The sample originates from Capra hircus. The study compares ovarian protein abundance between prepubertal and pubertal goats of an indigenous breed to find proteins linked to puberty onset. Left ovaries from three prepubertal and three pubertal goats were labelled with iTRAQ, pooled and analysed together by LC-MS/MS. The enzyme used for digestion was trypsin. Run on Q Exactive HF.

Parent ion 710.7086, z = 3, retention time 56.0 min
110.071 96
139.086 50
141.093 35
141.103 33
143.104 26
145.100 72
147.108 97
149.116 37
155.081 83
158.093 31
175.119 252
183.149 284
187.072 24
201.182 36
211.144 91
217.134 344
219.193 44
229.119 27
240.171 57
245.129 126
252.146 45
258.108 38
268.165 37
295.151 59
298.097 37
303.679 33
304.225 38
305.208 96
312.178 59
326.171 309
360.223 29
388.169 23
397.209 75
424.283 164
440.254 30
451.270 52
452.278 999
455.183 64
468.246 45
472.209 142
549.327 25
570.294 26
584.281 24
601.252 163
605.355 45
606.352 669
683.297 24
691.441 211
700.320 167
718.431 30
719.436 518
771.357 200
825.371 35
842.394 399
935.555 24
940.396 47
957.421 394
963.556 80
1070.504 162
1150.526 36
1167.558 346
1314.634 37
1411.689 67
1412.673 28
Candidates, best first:
  [iTRAQ8plex]-FPGIPFPLDAAVEC[Carbamidomethyl]HR - 99%
Mods: an iTRAQ 8-plex tag on the N-terminus and carbamidomethylation on C14; Share of listed intensity explained: 88%; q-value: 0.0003; Stretches of unproven order: P2-G3
Assignments: 110.071 (immonium H); 155.081 (internal PG); 158.093 (y1-NH3); 175.119 (y1); 183.149 (internal IP-CO); 187.072 (internal DA); 211.144 (internal IP); 217.134 (internal PF-CO); 229.119 (internal LD); 245.129 (internal PF); 258.108 (internal DAA); 268.165 (internal PGI); 295.151 (y2-NH3); 298.097 (internal C[Carbamidomethyl]H); 312.178 (y2); 326.171 (internal PLD); 397.209 (internal PLDA); 424.283 (a1); 452.278 (b1); 455.183 (y3-NH3); 468.246 (internal PLDAA); 472.209 (y3); 570.294 (internal PFPLD); 584.281 (y10++); 601.252 (y4); 606.352 (b3); 683.297 (y5-NH3); 691.441 (a4); 700.320 (y5); 719.436 (b4); 771.357 (y6); 825.371 (y7-NH3); 842.394 (y7); 940.396 (y8-NH3); 957.421 (y8); 963.556 (b6); 1070.504 (y9); 1150.526 (y10-NH3); 1167.558 (y10); 1314.634 (y11); 1411.689 (y12)